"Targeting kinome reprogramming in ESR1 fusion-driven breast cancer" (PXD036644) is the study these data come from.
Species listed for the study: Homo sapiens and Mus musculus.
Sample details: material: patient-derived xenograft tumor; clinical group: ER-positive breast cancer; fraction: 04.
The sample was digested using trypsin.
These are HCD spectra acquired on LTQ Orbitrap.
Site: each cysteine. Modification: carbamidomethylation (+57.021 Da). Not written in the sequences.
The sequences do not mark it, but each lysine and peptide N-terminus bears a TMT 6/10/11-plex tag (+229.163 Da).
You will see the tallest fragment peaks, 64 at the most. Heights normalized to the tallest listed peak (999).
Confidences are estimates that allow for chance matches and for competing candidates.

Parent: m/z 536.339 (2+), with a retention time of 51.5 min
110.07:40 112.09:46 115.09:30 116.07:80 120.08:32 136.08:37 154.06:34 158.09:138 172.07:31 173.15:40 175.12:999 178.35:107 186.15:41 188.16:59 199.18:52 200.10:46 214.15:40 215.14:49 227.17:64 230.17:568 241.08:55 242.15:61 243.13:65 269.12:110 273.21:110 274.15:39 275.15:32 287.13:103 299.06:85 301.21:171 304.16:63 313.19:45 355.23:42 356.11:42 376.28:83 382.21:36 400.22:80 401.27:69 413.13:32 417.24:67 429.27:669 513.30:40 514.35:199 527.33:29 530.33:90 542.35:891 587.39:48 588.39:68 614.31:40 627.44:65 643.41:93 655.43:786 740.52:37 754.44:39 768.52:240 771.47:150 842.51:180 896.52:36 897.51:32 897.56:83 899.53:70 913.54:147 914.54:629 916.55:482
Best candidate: AQILLER (prob. 50%); alternatively AQLLLER (prob. 50%)
Mass alone cannot separate the I and L versions.
Measured neutral mass: 1070.663 Da
Peak labels for the leading candidate: [(175.12, "y1 +R"), (304.16, "y2 +E"), (417.24, "y3 +L"), (530.33, "y4 +L"), (643.41, "y5 +I"), (771.47, "y6 +Q"), (301.21, "b1 +A"), (429.27, "b2 +Q"), (542.35, "b3 +I"), (655.43, "b4 +L"), (768.52, "b5 +L"), (897.56, "b6 +E"), (158.09, "y1-NH3"), (287.13, "y2-NH3"), (400.22, "y3-NH3"), (513.30, "y4-NH3"), (754.44, "y6-NH3"), (273.21, "a1"), (401.27, "a2"), (514.35, "a3"), (627.44, "a4"), (740.52, "a5"), (527.33, "precursor-H2O++"), (199.18, "int. IL-CO"), (214.15, "int. QI-CO"), (215.14, "int. LE-CO"), (227.17, "int. IL"), (242.15, "int. QI"), (243.13, "int. LE"), (355.23, "int. QIL"), (112.09, "imm. R-NH3"), (230.17, "tag ion")]